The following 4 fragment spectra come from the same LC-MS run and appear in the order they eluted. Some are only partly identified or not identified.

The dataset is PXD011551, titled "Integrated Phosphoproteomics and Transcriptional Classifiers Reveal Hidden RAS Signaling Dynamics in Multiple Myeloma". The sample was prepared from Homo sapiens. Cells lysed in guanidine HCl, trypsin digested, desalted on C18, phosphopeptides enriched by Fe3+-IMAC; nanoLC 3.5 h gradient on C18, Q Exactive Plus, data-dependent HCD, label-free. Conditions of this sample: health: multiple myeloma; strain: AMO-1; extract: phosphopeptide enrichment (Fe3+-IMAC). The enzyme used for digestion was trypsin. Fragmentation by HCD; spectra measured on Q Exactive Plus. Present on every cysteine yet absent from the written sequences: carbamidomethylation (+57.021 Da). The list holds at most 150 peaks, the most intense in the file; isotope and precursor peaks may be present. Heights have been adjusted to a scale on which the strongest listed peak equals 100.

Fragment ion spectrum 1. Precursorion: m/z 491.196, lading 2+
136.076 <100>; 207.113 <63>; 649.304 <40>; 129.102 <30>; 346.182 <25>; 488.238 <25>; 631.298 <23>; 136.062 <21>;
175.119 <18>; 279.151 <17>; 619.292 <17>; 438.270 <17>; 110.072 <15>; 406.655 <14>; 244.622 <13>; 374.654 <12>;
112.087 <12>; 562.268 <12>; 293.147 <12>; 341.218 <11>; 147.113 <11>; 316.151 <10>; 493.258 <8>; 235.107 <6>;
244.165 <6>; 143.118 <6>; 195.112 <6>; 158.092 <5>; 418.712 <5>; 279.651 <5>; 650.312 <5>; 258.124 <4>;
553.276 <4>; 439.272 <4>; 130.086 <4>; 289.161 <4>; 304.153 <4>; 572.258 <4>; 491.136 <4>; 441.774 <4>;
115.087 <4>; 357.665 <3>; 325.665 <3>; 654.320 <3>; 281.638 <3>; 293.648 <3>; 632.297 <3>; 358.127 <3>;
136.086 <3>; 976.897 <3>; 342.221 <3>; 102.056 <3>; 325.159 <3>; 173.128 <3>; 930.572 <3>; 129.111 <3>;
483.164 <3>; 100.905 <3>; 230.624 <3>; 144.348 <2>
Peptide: AYSS[+79.9663]FGGGR (fairly confident, 90%); else AYS[+79.9663]SFGGGR (doubtful, 5%)
Modified residues: phosphorylation on S4 | Species: Homo sapiens | Precursor neutral mass: 980.377 Da | Order taken from the database: A1-Y2, S3-F5
Assignments (top candidate): 112.087 is Imm-R-NH3; 136.076 is Imm-Y; 158.092 is y1-NH3; 175.119 is y1; 207.113 is a2; 235.107 is b2; 281.638 is y6-H3PO4²⁺; 289.161 is y3; 325.159 is y7-H3PO4²⁺; 346.182 is y4; 562.268 is y6-H3PO4; 649.304 is y7-H3PO4; 650.312 is y7-H3PO4 isotope

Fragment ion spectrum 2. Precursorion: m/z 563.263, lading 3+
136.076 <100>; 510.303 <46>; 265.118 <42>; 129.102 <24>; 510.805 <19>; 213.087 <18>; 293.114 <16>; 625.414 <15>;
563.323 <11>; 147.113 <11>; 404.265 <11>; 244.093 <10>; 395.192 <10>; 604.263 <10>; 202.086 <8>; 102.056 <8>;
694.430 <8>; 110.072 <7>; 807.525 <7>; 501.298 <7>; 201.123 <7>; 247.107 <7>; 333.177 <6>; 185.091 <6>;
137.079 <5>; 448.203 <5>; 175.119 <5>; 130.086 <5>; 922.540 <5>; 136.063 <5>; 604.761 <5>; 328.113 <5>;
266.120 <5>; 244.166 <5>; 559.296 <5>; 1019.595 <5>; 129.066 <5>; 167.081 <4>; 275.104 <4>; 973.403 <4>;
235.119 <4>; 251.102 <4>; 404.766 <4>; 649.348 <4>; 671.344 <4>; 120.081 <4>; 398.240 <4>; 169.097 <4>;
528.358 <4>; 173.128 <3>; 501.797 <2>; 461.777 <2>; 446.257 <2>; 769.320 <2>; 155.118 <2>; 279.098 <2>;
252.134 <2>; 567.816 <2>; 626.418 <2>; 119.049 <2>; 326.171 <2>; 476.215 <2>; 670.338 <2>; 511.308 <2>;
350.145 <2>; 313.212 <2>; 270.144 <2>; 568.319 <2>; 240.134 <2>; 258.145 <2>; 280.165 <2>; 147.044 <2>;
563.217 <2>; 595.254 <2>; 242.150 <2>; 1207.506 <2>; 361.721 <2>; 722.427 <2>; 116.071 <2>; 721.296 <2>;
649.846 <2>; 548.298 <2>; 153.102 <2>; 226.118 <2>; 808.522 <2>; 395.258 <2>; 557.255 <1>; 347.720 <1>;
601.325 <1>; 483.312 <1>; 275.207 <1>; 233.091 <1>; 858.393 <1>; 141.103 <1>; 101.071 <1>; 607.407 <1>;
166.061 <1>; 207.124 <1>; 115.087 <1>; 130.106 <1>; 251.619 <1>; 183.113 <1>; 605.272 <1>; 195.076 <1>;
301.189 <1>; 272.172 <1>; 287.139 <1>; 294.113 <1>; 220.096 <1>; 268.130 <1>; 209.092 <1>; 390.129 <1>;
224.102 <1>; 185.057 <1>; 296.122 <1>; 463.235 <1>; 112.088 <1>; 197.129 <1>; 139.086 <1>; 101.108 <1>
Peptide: YEYDPDIS[+79.9663]PPRKK (confident, 99%)
Modified residues: phosphorylation on S8 | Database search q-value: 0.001 | Species: Homo sapiens | Precursor neutral mass: 1686.767 Da | Order taken from the database: Y1-E2, Y3-D4, P5-S8, P10-R11
Assignments: 101.108 is Imm-K; 102.056 is Imm-E; 112.088 is Imm-R-NH3; 129.102 is y1-H2O; 130.086 is y1-NH3; 130.106 is y1-H2O isotope; 136.076 is Imm-Y; 137.079 is Imm-Y isotope; 147.113 is y1; 185.091 is DP-CO internal; 213.087 is DP internal; 251.102 is YD-CO internal; 265.118 is a2; 266.120 is a2 isotope; 275.104 is b2-H2O; 275.207 is y2; 279.098 is YD internal; 293.114 is b2; 313.212 is y5²⁺; 326.171 is PDI internal; 328.113 is DPD internal; 347.720 is y6-H3PO4²⁺; 404.265 is y7-H3PO4²⁺; 404.766 is y7-H3PO4²⁺ isotope; 461.777 is y8-H3PO4²⁺; 510.303 is y9-H3PO4²⁺; 510.805 is y9-H3PO4²⁺ isotope; 511.308 is y9-H3PO4²⁺ 2nd isotope; 528.358 is y4; 557.255 is p-H2O³⁺; 559.296 is y9²⁺; 567.816 is y10-H3PO4²⁺; 568.319 is y10-H3PO4²⁺ isotope; 625.414 is y5; 626.418 is y5 isotope; 649.348 is y11-H3PO4²⁺; 649.846 is y11-H3PO4²⁺ isotope; 694.430 is y6-H3PO4; 807.525 is y7-H3PO4; 808.522 is y7-H3PO4 isotope; 922.540 is y8-H3PO4; 1019.595 is y9-H3PO4

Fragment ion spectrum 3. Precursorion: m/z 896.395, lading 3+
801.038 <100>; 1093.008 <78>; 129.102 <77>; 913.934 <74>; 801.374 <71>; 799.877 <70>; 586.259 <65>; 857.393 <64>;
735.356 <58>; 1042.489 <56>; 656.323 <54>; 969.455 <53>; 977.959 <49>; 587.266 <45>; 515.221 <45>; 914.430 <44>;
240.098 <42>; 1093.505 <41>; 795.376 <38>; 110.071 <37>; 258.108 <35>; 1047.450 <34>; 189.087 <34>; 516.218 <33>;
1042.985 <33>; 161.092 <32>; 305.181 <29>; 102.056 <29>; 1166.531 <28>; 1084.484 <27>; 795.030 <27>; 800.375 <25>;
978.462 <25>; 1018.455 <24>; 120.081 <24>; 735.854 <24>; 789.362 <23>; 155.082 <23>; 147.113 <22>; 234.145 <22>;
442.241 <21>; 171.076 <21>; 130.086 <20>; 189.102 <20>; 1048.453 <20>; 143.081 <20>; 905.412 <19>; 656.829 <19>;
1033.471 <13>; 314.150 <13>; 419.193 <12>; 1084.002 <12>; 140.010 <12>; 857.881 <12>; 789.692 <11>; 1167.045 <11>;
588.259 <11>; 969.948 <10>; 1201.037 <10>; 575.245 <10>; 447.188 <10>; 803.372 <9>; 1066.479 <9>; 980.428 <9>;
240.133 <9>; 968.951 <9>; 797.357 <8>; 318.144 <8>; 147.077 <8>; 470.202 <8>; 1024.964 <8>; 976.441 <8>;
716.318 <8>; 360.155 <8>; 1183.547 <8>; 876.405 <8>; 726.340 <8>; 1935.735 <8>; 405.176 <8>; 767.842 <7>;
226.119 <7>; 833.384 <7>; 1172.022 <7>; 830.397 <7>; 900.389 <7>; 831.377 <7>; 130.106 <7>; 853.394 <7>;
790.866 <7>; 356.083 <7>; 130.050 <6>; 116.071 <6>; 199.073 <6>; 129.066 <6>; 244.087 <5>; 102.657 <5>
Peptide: TSS[+79.9663]FTEQLDEGTPNRENASTHASK (leaning, 80%); else TS[+79.9663]SFTEQLDEGTPNRENASTHASK (doubtful, 15%)
Species: Homo sapiens | Precursor neutral mass: 2686.163 Da
Assignments (top candidate): 102.056 is Imm-E; 110.071 is Imm-H; 120.081 is Imm-F; 129.102 is y1-H2O; 130.086 is y1-NH3; 130.106 is y1-H2O isotope; 147.113 is y1; 161.092 is a2; 171.076 is b2-H2O; 189.087 is b2; 234.145 is y2; 258.108 is b3-H3PO4; 305.181 is y3; 356.083 is b3; 405.176 is b4-H3PO4; 442.241 is y4; 656.323 is y12²⁺; 656.829 is y12²⁺ isotope; 735.356 is y14²⁺; 735.854 is y14²⁺ isotope; 790.866 is y15-H2O²⁺; 799.877 is y15²⁺; 800.375 is y15²⁺ isotope; 857.393 is y16²⁺; 876.405 is b8-H3PO4; 905.412 is y17-NH3²⁺; 913.934 is y17²⁺; 914.430 is y17²⁺ isotope; 968.951 is y18-H2O²⁺; 969.455 is y18-NH3²⁺; 977.959 is y18²⁺; 978.462 is y18²⁺ isotope; 980.428 is b18-H3PO4²⁺; 1033.471 is y19-H2O²⁺; 1042.489 is y19²⁺; 1042.985 is y19²⁺ isotope; 1084.002 is y20-H2O²⁺; 1093.008 is y20²⁺; 1093.505 is y20²⁺ isotope

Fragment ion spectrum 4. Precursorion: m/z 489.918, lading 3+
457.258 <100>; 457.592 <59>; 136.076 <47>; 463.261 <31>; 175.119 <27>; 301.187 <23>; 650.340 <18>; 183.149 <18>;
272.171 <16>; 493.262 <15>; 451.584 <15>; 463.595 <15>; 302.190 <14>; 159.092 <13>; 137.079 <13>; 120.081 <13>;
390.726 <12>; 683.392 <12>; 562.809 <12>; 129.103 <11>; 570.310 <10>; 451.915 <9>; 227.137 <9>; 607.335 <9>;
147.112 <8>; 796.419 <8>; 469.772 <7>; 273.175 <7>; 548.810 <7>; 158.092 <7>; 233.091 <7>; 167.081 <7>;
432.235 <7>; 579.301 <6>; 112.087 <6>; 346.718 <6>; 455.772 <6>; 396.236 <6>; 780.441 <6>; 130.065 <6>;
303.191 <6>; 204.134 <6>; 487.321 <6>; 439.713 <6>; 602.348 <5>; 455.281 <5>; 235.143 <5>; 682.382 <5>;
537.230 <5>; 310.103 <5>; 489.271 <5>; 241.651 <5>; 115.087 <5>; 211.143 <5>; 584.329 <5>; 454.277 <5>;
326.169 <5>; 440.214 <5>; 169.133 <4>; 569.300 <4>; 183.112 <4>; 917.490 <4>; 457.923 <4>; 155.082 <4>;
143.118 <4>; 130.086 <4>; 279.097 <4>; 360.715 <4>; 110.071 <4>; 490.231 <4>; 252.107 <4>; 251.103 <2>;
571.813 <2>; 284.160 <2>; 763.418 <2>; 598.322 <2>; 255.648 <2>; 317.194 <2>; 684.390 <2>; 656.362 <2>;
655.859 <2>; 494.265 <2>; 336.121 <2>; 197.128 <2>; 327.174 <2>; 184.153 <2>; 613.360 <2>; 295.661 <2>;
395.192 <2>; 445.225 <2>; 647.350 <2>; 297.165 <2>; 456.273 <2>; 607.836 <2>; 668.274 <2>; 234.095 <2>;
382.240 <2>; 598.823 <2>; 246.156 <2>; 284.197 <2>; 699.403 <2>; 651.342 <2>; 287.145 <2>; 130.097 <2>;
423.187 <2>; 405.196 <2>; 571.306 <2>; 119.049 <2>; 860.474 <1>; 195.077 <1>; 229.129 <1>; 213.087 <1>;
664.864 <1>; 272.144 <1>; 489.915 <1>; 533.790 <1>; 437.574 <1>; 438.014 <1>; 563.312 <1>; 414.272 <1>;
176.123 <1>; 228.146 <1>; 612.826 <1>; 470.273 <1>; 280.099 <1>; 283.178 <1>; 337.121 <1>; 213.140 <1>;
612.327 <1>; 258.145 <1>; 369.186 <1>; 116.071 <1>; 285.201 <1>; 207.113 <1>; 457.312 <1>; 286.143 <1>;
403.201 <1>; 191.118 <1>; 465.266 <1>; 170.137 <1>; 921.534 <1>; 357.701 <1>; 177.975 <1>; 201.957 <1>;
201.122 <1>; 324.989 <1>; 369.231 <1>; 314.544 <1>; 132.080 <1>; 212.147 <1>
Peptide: RAS[+79.9663]RGPIAFWAR (confident, 99%)
Modified residues: phosphorylation on S3 | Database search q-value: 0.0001 | Species: Homo sapiens | Precursor neutral mass: 1466.732 Da | Order taken from the database: R1-A2, S3-R4
Assignments: 112.087 is Imm-R-NH3; 120.081 is Imm-F; 158.092 is y1-NH3; 159.092 is Imm-W; 175.119 is y1; 176.123 is y1 isotope; 227.137 is b4-H3PO4²⁺; 228.146 is b2; 229.129 is y2-NH3; 246.156 is y2; 255.648 is b5-H3PO4²⁺; 297.165 is b3-H3PO4; 360.715 is b7-H3PO4²⁺; 396.236 is b8-H3PO4²⁺; 432.235 is y3; 445.225 is b8²⁺; 457.258 is p-H3PO4³⁺; 457.592 is p-H3PO4³⁺ isotope; 457.923 is p-H3PO4³⁺ 2nd isotope; 469.772 is b9-H3PO4²⁺; 470.273 is b9-H3PO4²⁺ isotope; 489.915 is p³⁺; 562.809 is b10-H3PO4²⁺; 563.312 is b10-H3PO4²⁺ isotope; 571.813 is y10-H3PO4²⁺; 579.301 is y4; 598.322 is b11-H3PO4²⁺; 598.823 is b11-H3PO4²⁺ isotope; 607.335 is b6-H3PO4; 650.340 is y5; 651.342 is y5 isotope; 763.418 is y6; 860.474 is y7; 917.490 is y8